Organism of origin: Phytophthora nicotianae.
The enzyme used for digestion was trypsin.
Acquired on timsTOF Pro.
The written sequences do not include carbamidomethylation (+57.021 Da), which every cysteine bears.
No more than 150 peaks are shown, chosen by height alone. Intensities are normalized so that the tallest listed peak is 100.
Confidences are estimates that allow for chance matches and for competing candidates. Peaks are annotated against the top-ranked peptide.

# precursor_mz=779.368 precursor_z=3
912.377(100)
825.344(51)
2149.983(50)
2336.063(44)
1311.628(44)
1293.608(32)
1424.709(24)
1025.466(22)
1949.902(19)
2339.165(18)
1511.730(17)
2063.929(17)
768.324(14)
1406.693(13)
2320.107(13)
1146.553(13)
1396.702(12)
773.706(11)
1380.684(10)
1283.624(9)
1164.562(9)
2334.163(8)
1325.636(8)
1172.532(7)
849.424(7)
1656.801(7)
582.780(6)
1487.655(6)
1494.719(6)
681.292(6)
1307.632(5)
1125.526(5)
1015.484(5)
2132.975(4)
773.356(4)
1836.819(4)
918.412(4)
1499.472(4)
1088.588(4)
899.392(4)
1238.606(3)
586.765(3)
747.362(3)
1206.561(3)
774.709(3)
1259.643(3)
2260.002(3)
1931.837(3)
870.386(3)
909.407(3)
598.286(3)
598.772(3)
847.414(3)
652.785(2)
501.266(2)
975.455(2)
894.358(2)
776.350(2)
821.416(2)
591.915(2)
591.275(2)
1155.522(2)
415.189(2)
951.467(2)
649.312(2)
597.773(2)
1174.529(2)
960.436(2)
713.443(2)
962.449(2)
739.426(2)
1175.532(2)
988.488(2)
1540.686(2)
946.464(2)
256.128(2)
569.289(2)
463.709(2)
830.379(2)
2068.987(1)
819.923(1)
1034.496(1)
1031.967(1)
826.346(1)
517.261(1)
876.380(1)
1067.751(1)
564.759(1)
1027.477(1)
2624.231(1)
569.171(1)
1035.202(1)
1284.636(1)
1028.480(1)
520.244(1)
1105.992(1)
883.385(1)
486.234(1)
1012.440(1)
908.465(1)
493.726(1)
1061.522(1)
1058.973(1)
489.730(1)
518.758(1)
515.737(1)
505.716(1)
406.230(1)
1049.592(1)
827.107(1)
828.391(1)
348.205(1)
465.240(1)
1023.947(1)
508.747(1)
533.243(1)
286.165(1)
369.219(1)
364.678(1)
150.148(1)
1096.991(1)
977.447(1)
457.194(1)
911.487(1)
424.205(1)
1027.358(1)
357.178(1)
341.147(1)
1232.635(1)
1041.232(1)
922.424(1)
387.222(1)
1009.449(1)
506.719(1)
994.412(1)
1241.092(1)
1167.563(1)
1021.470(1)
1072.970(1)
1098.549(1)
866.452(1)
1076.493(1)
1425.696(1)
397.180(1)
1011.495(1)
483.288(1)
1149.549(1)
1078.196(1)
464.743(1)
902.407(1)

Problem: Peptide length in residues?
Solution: 22 residues.

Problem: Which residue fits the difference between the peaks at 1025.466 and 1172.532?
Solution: That is a gap of 147.066, so it matches phenylalanine (F) (residue mass 147.068).

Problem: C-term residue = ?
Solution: Lysine (K).

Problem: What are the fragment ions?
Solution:
- 256.128: b3-H2O
- 341.147: y6 2+
- 369.219: b4-H2O
- 387.222: b4
- 406.230: y4
- 464.743: b9-H2O 2+
- 501.266: b5
- 508.747: b10-NH3 2+
- 517.261: b10 2+
- 582.780: b11 2+
- 586.765: y11 2+
- 681.292: y6
- 747.362: b14-H2O 2+
- 768.324: y7
- 773.356: precursor-H2O 3+
- 825.344: y8
- 826.346: y8 isotope
- 828.391: b16 2+
- 849.424: b8
- 894.358: y9-H2O
- 909.407: y17-H2O 2+
- 912.377: y9
- 918.412: y17 2+
- 946.464: b9
- 1009.449: b19 2+
- 1015.484: b10-H2O
- 1025.466: y10
- 1031.967: y19 2+
- 1146.553: b11-H2O
- 1155.522: y11-NH3
- 1164.562: b11
- 1172.532: y11
- 1283.624: a12
- 1284.636: a12 isotope
- 1293.608: b12-H2O
- 1311.628: b12
- 1406.693: b13-H2O
- 1424.709: b13
- 1487.655: y14
- 1494.719: b14-NH3
- 1511.730: b14
- 1931.837: y18-H2O
- 2132.975: y20-NH3
- 2149.983: y20
- 2336.063: precursor

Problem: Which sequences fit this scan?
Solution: SVSINPHNPSMFISGSCDSTAK
Probability correct: 99%
Lower-ranked matches: n/a